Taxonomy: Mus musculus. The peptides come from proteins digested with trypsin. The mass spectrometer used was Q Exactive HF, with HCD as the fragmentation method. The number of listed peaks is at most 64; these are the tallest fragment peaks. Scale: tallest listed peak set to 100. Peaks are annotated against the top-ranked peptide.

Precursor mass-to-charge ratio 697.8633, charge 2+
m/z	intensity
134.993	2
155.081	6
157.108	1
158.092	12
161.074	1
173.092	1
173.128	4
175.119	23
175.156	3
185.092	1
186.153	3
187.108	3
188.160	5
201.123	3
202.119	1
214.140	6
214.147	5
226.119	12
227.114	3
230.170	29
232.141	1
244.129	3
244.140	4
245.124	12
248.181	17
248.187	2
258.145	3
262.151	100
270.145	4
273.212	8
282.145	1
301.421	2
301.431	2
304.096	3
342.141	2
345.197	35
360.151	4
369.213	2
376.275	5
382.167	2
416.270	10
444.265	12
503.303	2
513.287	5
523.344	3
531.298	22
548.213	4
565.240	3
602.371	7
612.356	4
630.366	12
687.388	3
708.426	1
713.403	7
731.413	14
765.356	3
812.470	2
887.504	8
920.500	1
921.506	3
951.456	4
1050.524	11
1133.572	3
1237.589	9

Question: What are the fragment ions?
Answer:
m/z 175.119: y1 +R
m/z 262.151: y2 +S
m/z 565.240: y5 +GMD
m/z 765.356: y7 +TV
m/z 951.456: y9 +SV
m/z 1050.524: y10 +V
m/z 345.197: b1 +[TMT6plex]-D
m/z 444.265: b2 +V
m/z 531.298: b3 +S
m/z 630.366: b4 +V
m/z 731.413: b5 +T
m/z 887.504: b7 +VG
m/z 1133.572: b9 +MD
m/z 157.108: y1-H2O
m/z 158.092: y1-NH3
m/z 244.140: y2-H2O
m/z 245.124: y2-NH3
m/z 360.151: y3-NH3
m/z 548.213: y5-NH3
m/z 513.287: b3-H2O
m/z 612.356: b4-H2O
m/z 713.403: b5-H2O
m/z 812.470: b6-H2O
m/z 416.270: a2
m/z 503.303: a3
m/z 602.371: a4
m/z 173.128: VT-CO internal
m/z 187.108: VS internal
m/z 201.123: VT internal
m/z 258.145: TVG internal
m/z 304.096: GMD internal
m/z 230.170: cleaved tag

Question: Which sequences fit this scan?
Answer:
#1 [TMT6plex]-DVSVTVGMDSR 0.99

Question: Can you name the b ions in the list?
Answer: b1, b2, b3, b4, b5, b7 and b9.

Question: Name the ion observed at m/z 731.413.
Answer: Assignment for m/z 731.413: b5, i.e. the first 5 residues (DVSVT), charge 1+.